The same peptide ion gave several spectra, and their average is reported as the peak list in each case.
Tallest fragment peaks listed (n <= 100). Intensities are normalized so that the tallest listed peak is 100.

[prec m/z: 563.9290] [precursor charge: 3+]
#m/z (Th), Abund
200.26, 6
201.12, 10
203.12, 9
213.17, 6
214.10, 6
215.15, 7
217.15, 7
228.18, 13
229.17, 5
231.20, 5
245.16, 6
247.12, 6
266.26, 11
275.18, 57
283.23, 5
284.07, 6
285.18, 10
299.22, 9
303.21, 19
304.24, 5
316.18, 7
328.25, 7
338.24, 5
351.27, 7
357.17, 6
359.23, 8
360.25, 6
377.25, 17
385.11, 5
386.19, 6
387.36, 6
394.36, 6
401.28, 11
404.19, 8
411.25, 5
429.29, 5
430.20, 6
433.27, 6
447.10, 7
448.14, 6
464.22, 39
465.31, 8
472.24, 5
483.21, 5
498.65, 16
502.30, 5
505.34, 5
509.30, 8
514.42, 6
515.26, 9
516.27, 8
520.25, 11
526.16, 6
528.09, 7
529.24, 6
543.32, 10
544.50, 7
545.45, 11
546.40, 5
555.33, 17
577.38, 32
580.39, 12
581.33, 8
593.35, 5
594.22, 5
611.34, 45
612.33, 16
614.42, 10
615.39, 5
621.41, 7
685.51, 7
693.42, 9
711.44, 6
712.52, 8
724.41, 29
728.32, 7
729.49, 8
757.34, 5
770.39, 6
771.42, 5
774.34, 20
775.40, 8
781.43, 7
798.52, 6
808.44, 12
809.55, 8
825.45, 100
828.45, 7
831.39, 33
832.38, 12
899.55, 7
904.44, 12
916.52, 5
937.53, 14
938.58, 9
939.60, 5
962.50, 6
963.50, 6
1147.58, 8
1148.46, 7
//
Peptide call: AMLNIANMGYFSSDR, probability 99%
Calculated mass: 1688.7651 Da
Explained intensity: 27%
Bonds covered: 10 of 14
Source protein: Glycogen phosphorylase (glgP, P0AC86)
Organism: Escherichia coli
Order not fixed by the main ion series: A1-M2, N4-I5, S13-R15
Fragment assignments: 203.12 [b2], 316.18 [b3], 359.23 [y3-18], 377.25 [y3], 464.22 [y4], 465.31 [y4+i], 543.32 [b5], 593.35 [y5-18], 611.34 [y5], 612.33 [y5+i], 614.42 [b6], 615.39 [b6+i], 728.32 [b7], 757.34 [y6-17], 774.34 [y6], 775.40 [y6+i], 831.39 [y7], 832.38 [y7+i], 916.52 [b9], 962.50 [y8], 1147.58 [y10], 1148.46 [y10+i]

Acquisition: The biological source of the sample is Escherichia coli. The experiment used HCD for fragmentation. The fragment scans are low resolution (about ±0.5 m/z).